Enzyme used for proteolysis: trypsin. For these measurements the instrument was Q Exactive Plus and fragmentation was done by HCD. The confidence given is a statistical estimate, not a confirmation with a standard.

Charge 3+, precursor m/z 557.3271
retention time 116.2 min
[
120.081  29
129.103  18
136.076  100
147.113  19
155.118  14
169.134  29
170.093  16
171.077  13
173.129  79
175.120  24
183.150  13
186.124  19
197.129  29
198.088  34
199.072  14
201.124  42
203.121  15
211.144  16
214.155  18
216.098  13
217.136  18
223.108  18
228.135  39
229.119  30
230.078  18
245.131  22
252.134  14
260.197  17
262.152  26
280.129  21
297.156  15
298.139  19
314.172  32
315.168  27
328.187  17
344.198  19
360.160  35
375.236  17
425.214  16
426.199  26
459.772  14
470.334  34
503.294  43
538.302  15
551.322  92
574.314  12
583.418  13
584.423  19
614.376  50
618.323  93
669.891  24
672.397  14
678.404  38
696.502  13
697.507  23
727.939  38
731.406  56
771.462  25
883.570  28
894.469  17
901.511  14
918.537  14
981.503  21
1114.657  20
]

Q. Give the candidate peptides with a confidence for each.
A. QSVQIPVFVMIRPR, 0.99

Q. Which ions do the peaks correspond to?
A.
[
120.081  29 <immonium F>
129.103  18 <unassigned>
136.076  100 <unassigned>
147.113  19 <unassigned>
155.118  14 <unassigned>
169.134  29 <unassigned>
170.093  16 <unassigned>
171.077  13 <unassigned>
173.129  79 <unassigned>
175.120  24 <y1>
183.150  13 <unassigned>
186.124  19 <unassigned>
197.129  29 <unassigned>
198.088  34 <b2-H2O>
199.072  14 <b2-NH3>
201.124  42 <unassigned>
203.121  15 <unassigned>
211.144  16 <unassigned>
214.155  18 <unassigned>
216.098  13 <b2>
217.136  18 <unassigned>
223.108  18 <unassigned>
228.135  39 <unassigned>
229.119  30 <unassigned>
230.078  18 <unassigned>
245.131  22 <unassigned>
252.134  14 <unassigned>
260.197  17 <unassigned>
262.152  26 <unassigned>
280.129  21 <unassigned>
297.156  15 <b3-H2O>
298.139  19 <b3-NH3>
314.172  32 <unassigned>
315.168  27 <b3>
328.187  17 <y5-NH3(2+)>
344.198  19 <internal-PVF>
360.160  35 <unassigned>
375.236  17 <unassigned>
425.214  16 <b4-H2O>
426.199  26 <b4-NH3>
459.772  14 <y7(2+)>
470.334  34 <unassigned>
503.294  43 <unassigned>
538.302  15 <b5-H2O>
551.322  92 <precursor-H2O(3+)>
574.314  12 <unassigned>
583.418  13 <unassigned>
584.423  19 <unassigned>
614.376  50 <y10(2+)>
618.323  93 <unassigned>
669.891  24 <y11-NH3(2+)>
672.397  14 <y5>
678.404  38 <y11(2+)>
696.502  13 <unassigned>
697.507  23 <unassigned>
727.939  38 <y12(2+)>
731.406  56 <unassigned>
771.462  25 <y6>
883.570  28 <unassigned>
894.469  17 <unassigned>
901.511  14 <y7-NH3>
918.537  14 <y7>
981.503  21 <unassigned>
1114.657  20 <y9>
]

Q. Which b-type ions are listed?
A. b2 and b3.

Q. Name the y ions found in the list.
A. y1, y5, y6, y7, y9, y10, y11 and y12.